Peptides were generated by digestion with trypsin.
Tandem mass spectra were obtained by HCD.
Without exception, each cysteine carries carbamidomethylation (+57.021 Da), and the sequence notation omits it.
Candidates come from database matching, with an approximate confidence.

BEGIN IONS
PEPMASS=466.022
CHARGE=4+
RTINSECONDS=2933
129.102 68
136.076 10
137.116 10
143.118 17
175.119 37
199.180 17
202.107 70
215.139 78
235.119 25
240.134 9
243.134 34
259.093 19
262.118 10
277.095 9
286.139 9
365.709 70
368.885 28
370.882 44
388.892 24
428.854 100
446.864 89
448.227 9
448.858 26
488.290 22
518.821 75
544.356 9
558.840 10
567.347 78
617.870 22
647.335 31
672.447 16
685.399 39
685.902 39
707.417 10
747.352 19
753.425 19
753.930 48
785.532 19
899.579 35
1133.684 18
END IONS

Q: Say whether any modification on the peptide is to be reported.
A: No, nothing to report.

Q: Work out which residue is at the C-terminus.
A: Residue: arginine (R).

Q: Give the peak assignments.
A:
mz,ion
175.12,y1
215.14,a2
243.13,b2
286.14,internal LGD
518.82,y8 2+
544.36,y4
558.84,y9-NH3 2+
567.35,y9 2+
617.87,y10 2+
672.45,y5
753.43,y13 2+
785.53,y6
899.58,y7
1133.68,y9

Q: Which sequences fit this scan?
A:
* IELGDVTPHNIKQLKR, almost certain, 99%

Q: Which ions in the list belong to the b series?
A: b2.